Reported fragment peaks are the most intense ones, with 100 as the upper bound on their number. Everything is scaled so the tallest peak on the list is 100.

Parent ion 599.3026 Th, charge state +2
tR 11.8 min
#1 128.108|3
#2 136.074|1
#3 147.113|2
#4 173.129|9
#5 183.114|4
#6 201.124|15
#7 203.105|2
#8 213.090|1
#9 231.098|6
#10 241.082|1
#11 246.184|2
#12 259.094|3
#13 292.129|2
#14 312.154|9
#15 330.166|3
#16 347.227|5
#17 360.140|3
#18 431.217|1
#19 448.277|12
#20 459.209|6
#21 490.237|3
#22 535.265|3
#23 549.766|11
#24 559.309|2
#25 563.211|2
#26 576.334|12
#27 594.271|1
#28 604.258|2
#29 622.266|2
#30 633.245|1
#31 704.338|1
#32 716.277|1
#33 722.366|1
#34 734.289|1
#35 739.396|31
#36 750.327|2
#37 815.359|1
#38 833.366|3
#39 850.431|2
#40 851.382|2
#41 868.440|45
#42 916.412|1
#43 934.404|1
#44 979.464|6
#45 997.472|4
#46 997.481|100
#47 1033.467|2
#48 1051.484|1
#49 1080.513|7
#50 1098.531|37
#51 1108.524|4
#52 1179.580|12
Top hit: VTEEYQTTVK (99%)
PTMs: none
Molecular formula: C52H84N12O20
Theoretical neutral mass: 1196.5925 Da
Explained intensity: 91%
Backbone bonds with an ion: 9 of 9
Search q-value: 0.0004
Protein match: Dynein, putative (Tb11.01.5910, Q382A7)
Organism: Trypanosoma brucei
Neutral mass: 1196.591 Da
Interpreted peaks: 997.481 [y8]; 868.440 [y7]; 1098.531 [y9]; 739.396 [y6]; 201.124 [b2]; 448.277 [y4]; 576.334 [y5]; 549.766 [y9(2+)]; 173.129 [a2]; 312.154 [b3-18]; 1080.513 [y9-18]; 979.464 [y8-18]; 231.098 [TE internal]; 459.209 [b4]; 347.227 [y3]; 183.114 [b2-18]; 360.140 [TEE internal]; 259.094 [EE internal]; 490.237 [y8-18(2+)]; 833.366 [b7-18]; 330.166 [b3]; 622.266 [b5]; 850.431 [y7-18]; 246.184 [y2]; 750.327 [b6]; 147.113 [y1]; 559.309 [y5-17]; 203.105 [TT internal]; 1033.467 [b9-18]; 292.129 [YQ internal]; 851.382 [b7]; 604.258 [b5-18]; 594.271 [a5]; 136.074 [imm. Y]; 722.366 [y6-17]; 431.217 [a4]; 934.404 [b8-18]; 241.082 [EE-18 internal]; 213.090 [TE-18 internal]; 1051.484 [b9]

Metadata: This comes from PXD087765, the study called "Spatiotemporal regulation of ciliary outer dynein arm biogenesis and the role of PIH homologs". Organism of origin: Trypanosoma brucei. Sample conditions: genotype: PIH1D1 RNAi knockdown. Protein digestion was performed with trypsin. Tandem mass spectra were obtained on TripleTOF 5600.